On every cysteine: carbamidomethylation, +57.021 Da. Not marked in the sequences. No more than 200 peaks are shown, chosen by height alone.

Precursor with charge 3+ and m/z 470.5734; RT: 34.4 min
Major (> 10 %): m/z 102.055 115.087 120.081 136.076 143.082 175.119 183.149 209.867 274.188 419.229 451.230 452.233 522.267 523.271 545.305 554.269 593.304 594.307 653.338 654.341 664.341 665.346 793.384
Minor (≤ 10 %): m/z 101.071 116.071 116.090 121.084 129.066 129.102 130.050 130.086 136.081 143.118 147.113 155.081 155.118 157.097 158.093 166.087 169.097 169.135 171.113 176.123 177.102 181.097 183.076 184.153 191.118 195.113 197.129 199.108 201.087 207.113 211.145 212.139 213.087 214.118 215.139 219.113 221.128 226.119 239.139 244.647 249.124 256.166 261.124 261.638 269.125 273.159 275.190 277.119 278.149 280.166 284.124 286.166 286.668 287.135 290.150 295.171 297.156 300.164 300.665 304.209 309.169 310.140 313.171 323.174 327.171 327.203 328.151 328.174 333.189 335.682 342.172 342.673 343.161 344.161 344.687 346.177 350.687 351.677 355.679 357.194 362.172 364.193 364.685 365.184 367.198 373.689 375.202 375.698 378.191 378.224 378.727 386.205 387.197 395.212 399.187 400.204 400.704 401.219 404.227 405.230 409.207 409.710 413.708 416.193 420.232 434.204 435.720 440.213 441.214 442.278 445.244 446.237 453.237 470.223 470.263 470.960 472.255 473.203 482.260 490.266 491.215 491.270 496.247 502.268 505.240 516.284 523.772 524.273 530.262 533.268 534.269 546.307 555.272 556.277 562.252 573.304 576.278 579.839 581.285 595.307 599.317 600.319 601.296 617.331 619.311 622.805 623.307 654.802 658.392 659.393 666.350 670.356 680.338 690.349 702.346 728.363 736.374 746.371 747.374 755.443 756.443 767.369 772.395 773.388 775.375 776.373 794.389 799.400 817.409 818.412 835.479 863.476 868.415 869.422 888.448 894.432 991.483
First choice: [+26.0157]-TKYPTEAAAFER [high]
Modifications: an acetaldehyde adduct on the N-terminus
Theoretical neutral mass: 1408.6987 Da
Mass error: -0.2 ppm
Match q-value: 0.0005
Source protein: Transketolase (tktA, P73282)
Position in protein: 324-335
Measured neutral mass: 1408.698 Da
Order not shown by the fragments: T1-K2, F10-E11
Fragment assignments: 175.119: y1+; 451.230: y3+; 226.119: y3++; 522.267: y4+; 261.638: y4++; 593.304: y5+; 297.156: y5++; 664.341: y6+; 793.384: y7+; 894.432: y8+; 991.483: y9+; 496.247: y9++; 256.166: b2+; 419.229: b3+; 516.284: b4+; 617.331: b5+; 309.169: b5++; 746.371: b6+; 373.689: b6++; 817.409: b7+; 409.207: b7++; 888.448: b8+; 158.093: y1-NH3+; 287.135: y2-NH3+; 434.204: y3-NH3+; 505.240: y4-NH3+; 576.278: y5-NH3+; 775.375: y7-H2O+; 239.139: b2-NH3+; 401.219: b3-H2O+; 599.317: b5-H2O+; 300.164: b5-H2O++; 728.363: b6-H2O+; 364.685: b6-H2O++; 799.400: b7-H2O+; 400.204: b7-H2O++; 435.720: b8-H2O++; 115.087: internal-AA-CO; 143.082: internal-AA; 171.113: internal-PT-CO; 181.097: internal-PT-H2O; 183.076: internal-EA-H2O; 191.118: internal-AF-CO; 199.108: internal-PT; 201.087: internal-EA; 214.118: internal-AAA; 219.113: internal-AF; 249.124: internal-FE-CO; 261.124: internal-YP; 277.119: internal-FE; 290.150: internal-AAF; 310.140: internal-PTE-H2O; 328.151: internal-PTE; 343.161: internal-EAAA; 344.161: internal-YPT-H2O; 362.172: internal-YPT; 399.187: internal-PTEA; 470.223: internal-PTEAA; 490.266: internal-KYPT; 491.215: internal-YPTE; 102.055: immonium E; 120.081: immonium F; 136.076: immonium Y; 116.090: internal-AA-CO iso1; 121.084: immonium F iso1; 176.123: y1+ iso1; 300.665: b5-H2O++ iso1; 365.184: b6-H2O++ iso1; 400.704: b7-H2O++ iso1; 409.710: b7++ iso1; 420.232: b3+ iso1; 452.233: y3+ iso1; 453.237: y3+ iso2; 491.270: internal-KYPT iso1; 523.271: y4+ iso1; 524.273: y4+ iso2; 594.307: y5+ iso1; 595.307: y5+ iso2; 600.319: b5-H2O+ iso1; 665.346: y6+ iso1; 666.350: y6+ iso2; 747.374: b6+ iso1; 776.373: y7-H2O+ iso1; 794.389: y7+ iso1; 818.412: b7+ iso1

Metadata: Sampled organism(s): Synechocystis sp. PCC 6803 substr. GT-I. Sample details: strain: PCC 6803 substrain GT-I; material: cells; medium: BG-11; setting: turbidostat photobioreactor, artificial day-night light regime, 7% CO2. The digestion used trypsin. Acquisition details: instrument Q Exactive HF, fragmentation HCD.